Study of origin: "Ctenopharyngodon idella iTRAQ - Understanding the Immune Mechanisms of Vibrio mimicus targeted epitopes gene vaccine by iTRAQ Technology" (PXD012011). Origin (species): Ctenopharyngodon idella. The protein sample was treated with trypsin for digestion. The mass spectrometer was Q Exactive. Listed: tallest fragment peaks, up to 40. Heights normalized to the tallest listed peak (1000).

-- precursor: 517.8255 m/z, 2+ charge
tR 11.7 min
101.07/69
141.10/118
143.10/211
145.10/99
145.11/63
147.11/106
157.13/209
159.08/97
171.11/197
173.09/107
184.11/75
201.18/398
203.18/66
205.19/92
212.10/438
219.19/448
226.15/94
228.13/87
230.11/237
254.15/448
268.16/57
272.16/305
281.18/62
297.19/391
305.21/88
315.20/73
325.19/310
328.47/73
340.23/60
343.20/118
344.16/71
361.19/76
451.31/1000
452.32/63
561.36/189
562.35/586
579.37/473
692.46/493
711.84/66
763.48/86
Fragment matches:
imm Q: 101.07
int(TA-CO): 145.10
int(GT): 159.08
b2+: 171.11
int(TA): 173.09
int(GTA-H2O): 212.10
int(GTA): 230.11
b3-H2O+: 254.15
b3+: 272.16
whole tag: 305.21
a4+: 315.20
b4-H2O+: 325.19
b4+: 343.20
y1+: 451.31
y2-H2O+: 561.36
y2-NH3+: 562.35
y2+: 579.37
y3+: 692.46
Candidate: LGTALQK[iTRAQ8plex] [high, 90%]
Modified residues: an iTRAQ 8-plex tag on K7; Error: -7.1 ppm; Backbone bonds with an ion: 5 of 6; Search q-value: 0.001; Protein: Tropomyosin 4a (tpm4a, A0A0D5MCW6); Observed mass: 1033.636 Da; Order not shown by the fragments: L1-G2